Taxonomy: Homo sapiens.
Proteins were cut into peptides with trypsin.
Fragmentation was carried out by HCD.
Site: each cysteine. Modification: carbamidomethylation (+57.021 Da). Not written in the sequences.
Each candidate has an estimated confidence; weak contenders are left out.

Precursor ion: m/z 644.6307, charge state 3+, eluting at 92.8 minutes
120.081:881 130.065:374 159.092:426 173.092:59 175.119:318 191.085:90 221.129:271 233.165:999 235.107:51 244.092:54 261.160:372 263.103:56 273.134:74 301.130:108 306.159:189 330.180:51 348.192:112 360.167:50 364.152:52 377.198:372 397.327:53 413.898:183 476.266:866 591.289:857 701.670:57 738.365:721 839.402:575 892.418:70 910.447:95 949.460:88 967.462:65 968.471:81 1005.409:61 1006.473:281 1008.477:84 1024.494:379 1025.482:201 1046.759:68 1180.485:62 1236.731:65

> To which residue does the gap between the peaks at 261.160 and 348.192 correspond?
The step is 87.032; serine (S) has residue mass 87.032 and matches it.

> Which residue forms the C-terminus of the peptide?
Residue: arginine (R).

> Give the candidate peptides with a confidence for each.
1. LFSMENWGGATFDVAMR	0.99

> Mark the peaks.
120.081 immonium F, 159.092 immonium W, 173.092 internal AT, 175.119 y1, 233.165 a2, 235.107 internal FS, 244.092 internal EN, 261.160 b2, 263.103 internal FD, 273.134 internal NW-CO, 301.130 internal NW, 306.159 y2, 330.180 b3-H2O, 348.192 b3, 360.167 y3-NH3, 364.152 internal TFD, 377.198 y3, 476.266 y4, 591.289 y5, 738.365 y6, 839.402 y7, 910.447 y8, 949.460 y9-H2O, 967.462 y9, 1005.409 b9-NH3, 1006.473 y10-H2O, 1024.494 y10

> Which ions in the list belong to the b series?
b2 and b3.